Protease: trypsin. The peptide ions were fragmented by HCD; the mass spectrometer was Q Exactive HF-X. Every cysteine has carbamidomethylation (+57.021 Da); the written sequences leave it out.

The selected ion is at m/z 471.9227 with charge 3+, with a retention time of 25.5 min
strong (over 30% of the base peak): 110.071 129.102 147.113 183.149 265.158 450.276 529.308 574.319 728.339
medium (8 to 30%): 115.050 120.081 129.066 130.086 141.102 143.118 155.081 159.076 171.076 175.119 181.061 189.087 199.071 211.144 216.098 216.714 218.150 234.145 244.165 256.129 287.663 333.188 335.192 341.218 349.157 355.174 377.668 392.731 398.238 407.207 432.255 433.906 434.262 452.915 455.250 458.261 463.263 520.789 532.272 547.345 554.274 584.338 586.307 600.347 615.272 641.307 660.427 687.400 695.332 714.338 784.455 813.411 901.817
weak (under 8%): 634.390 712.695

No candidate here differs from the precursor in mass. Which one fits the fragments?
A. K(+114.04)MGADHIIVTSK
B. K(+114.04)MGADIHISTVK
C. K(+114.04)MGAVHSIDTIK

(A)

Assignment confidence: confident
Matched peaks:
| m/z | ion |
|---|---|
| 147.11 | y1 +K |
| 234.15 | y2 +S |
| 335.19 | y3 +T |
| 434.26 | y4 +V |
| 547.35 | y5 +I |
| 660.43 | y6 +I |
| 520.79 | y10(2+) |
| 586.31 | y11(2+) +M |
| 377.67 | b6(2+) |
| 129.10 | y1-H2O |
| 130.09 | y1-NH3 |
| 110.07 | Imm-H |
Probable second peptide in the scan: TNSSFMTR (2+, m/z 472.22): y1 175.12, b2 216.10, y3 407.21, y4 554.27, y5 641.31, y6 728.34